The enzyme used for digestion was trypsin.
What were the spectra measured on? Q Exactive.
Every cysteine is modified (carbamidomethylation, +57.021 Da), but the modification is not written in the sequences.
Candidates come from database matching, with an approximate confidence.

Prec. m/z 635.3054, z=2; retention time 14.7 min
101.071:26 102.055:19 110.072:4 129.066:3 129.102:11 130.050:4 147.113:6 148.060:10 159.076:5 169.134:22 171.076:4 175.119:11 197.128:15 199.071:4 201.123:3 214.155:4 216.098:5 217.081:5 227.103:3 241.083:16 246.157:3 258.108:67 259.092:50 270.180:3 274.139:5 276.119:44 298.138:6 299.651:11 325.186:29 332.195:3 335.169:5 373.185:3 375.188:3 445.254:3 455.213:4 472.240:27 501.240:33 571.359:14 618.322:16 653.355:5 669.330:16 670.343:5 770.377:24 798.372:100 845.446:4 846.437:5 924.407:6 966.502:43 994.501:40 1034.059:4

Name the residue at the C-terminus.
E, that is, glutamate.

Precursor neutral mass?
1268.596 Da, which is the difference m/z − 1.00728 multiplied by 2.

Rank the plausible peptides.
RSEQPAEPVQE 0.99

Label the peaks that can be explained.
798.37 [b7]; 258.11 [y2-H2O]; 259.09 [y2-NH3]; 276.12 [y2]; 966.50 [a9]; 994.50 [b9]; 501.24 [b4]; 325.19 [int. PVQ]; 472.24 [y4]; 101.07 [immonium Q]; 770.38 [a7]; 169.13 [int. PV-CO]; 102.06 [immonium E]; 669.33 [b6]; 197.13 [int. PV]; 299.65 [b5 2+]; 148.06 [y1]; 298.14 [int. PAE]; 217.08 [int. SE]; 335.17 [b6 2+]; 130.05 [y1-H2O]; 455.21 [y4-NH3]; 199.07 [int. SE-H2O]; 375.19 [y3]; 373.19 [b3]; 227.10 [int. EP]